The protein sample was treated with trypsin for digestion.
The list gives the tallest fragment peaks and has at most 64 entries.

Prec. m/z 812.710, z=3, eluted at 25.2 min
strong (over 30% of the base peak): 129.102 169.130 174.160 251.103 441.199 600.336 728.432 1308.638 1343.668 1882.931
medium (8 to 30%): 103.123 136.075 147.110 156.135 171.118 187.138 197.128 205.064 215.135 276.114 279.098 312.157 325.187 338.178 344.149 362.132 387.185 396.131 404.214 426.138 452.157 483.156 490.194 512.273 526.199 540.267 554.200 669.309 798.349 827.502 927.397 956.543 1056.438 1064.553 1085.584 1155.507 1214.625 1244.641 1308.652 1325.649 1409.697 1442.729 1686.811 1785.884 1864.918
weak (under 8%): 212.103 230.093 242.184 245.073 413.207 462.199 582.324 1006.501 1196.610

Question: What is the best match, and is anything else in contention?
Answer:
1. DYM[Oxidation]GAPVDEVEEEEVKPVQEK (confidence 0.99)

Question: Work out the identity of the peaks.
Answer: 129.102 y1-H2O; 136.075 Imm-Y; 197.128 PV internal; 205.064 M[Oxidation]G internal; 251.103 a2; 279.098 b2; 312.157 PVD internal; 325.187 PVQ internal; 344.149 VDE internal; 362.132 b3-CH4SO; 387.185 y3-NH3; 404.214 y3; 426.138 b3; 441.199 PVDE internal; 483.156 b4; 490.194 b5-CH4SO; 540.267 PVDEV internal; 582.324 y5-H2O; 600.336 y5; 669.309 PVDEVE internal; 728.432 y6; 827.502 y7; 956.543 y8; 1085.584 y9; 1196.610 y10-H2O; 1214.625 y10; 1325.649 y11-H2O; 1343.668 y11; 1442.729 y12; 1686.811 y14; 1785.884 y15; 1864.918 y16-H2O; 1882.931 y16

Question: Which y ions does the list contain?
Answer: y3, y5, y6, y7, y8, y9, y10, y11, y12, y14, y15 and y16.

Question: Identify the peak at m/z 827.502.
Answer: m/z 827.502: y7, the last 7 residues (VKPVQEK), charge 1+.

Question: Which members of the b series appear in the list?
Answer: b2, b3 and b4.

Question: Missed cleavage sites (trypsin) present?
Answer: It has none.